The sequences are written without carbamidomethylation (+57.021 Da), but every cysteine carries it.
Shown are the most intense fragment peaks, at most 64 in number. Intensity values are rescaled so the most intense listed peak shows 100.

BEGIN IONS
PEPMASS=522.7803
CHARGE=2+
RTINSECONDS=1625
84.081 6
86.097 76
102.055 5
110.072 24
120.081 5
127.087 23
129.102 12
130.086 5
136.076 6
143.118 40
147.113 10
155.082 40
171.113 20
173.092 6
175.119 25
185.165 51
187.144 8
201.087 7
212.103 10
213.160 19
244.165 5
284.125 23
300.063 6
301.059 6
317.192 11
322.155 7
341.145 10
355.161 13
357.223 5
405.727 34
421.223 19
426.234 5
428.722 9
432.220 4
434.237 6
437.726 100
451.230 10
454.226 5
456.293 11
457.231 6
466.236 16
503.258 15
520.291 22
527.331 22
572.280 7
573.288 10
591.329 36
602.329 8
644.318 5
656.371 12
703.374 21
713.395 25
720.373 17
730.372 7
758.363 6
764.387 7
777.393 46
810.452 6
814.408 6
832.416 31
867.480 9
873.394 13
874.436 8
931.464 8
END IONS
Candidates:
1) LGPGEAVVM(ox)R - 0.99
Theoretical neutral mass: 1043.5434 Da | Precursor error: +2.6 ppm | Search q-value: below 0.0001 | From protein: OxPP cycle protein opcA (FRAAL4577, Q0RH16) | Protein positions: 86-95 | Organism: Frankia alni | Residues whose order the peaks leave open: none
Fragment matches: {"86.097": "immonium L/I", "102.055": "immonium E", "127.087": "internal-GP-CO", "143.118": "a2", "155.082": "internal-GP", "171.113": "b2", "173.092": "internal-EA-CO", "175.119": "y1", "201.087": "internal-EA", "212.103": "internal-GPG", "284.125": "internal-PGE", "322.155": "y2", "341.145": "internal-GPGE", "355.161": "internal-PGEA", "357.223": "y3-CH4SO", "405.727": "y8-CH4SO^2", "421.223": "y3", "426.234": "a5", "428.722": "y8-H2O^2", "434.237": "y9-CH4SO^2", "437.726": "y8^2", "454.226": "b5", "456.293": "y4-CH4SO", "457.231": "y9-H2O^2", "466.236": "y9^2", "520.291": "y4", "527.331": "y5-CH4SO", "591.329": "y5", "656.371": "y6-CH4SO", "713.395": "y7-CH4SO", "720.373": "y6", "777.393": "y7", "810.452": "y8-CH4SO", "931.464": "y9"}
Probable co-eluting peptide: VIETVADAAR (2+, m/z 522.79): b2 213.160, y3 317.192, y4 432.220, y5 503.258, y6 602.329, y7 703.374, y8 832.416

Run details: Taxon: Frankia alni ACN14a. Proteomic profiling of the nitrogen-fixing actinobacterium Frankia alni ACN14a to define proteins involved in its molecular dialogue with its actinorhizal plant host. Sample details: strain: ACN14a. Protein cleavage by trypsin. Mass spectrometer: Q Exactive.